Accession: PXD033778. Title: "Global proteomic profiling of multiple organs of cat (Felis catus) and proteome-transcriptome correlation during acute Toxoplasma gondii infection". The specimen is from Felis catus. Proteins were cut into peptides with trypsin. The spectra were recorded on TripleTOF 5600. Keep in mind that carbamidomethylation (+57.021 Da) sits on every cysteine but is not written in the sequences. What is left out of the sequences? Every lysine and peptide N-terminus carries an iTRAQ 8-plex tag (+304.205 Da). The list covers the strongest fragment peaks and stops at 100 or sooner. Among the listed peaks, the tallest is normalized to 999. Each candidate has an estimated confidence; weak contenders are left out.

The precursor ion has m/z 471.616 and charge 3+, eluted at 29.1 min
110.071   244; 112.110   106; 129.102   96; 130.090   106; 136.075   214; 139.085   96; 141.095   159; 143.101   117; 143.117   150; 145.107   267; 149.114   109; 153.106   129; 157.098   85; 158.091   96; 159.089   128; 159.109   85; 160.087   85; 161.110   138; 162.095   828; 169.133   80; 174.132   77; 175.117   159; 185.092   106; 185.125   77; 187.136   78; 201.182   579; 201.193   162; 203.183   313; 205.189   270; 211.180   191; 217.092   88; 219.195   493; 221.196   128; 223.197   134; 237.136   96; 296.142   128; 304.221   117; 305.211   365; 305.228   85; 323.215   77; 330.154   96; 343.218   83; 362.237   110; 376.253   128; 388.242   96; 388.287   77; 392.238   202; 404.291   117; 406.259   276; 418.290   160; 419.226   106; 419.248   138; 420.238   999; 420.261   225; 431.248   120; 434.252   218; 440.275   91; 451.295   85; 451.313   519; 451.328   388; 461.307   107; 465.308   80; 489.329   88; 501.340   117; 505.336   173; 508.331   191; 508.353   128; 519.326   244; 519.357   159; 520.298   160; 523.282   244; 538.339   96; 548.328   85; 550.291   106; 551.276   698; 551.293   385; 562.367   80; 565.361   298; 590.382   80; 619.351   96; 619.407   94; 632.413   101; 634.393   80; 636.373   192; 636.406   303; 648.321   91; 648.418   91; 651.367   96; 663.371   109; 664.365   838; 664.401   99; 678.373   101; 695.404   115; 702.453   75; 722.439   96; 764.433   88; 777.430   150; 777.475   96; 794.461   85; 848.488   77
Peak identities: {"whole tag": 305.211, "a1": 392.238, "b1": 420.238, "y1": 451.313, "a2": 523.282, "y2-NH3": 548.328, "b2": 551.276, "y2": 565.361, "a3": 636.373, "y3": 636.406, "b3": 664.365, "b5": 848.488}
Match: DMLLANK (99%)
Modifications: only the fixed ones
Molecular formula: C48[13C]14H109N15[15N]2O17S
Explained intensity: 27%
Protein: Large ribosomal subunit protein uL10 (RPLP0, A0ABI7ZXW2)
Location: 100-106
Residues the ladder does not order: none